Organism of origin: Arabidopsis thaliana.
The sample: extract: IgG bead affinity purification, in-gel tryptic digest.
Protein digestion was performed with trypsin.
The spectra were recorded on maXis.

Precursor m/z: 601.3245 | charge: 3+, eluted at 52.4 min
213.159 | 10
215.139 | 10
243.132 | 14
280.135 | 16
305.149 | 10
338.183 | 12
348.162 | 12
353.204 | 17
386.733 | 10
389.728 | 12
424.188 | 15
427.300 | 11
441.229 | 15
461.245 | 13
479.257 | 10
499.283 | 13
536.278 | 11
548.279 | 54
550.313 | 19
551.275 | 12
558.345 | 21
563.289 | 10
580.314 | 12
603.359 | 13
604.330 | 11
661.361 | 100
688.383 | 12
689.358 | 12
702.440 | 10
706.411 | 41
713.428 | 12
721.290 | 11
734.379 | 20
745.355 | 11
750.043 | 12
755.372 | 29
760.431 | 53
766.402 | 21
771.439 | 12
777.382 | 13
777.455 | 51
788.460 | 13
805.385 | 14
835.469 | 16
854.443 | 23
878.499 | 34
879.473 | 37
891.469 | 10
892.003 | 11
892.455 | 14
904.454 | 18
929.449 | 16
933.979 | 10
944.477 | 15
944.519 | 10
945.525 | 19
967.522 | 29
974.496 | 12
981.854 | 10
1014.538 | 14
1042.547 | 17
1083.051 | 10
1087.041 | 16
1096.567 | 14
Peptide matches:
1. LIHELC[+57.0215]LYVLSASQR (probable, 90%)
Elemental formula: C80H132N22O23S; Theoretical neutral mass: 1800.9556 Da; Precursor error: -2.2 ppm; Share of listed intensity explained: 25%; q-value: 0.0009; Order not shown by the fragments: L1-L7, A12-R15
Identified fragments:
* 461.25 = y_4
* 548.28 = y_5
* 661.36 = y_6
* 760.43 = y_7
* 879.47 = b_7
* 1014.54 = a_8
* 1042.55 = b_8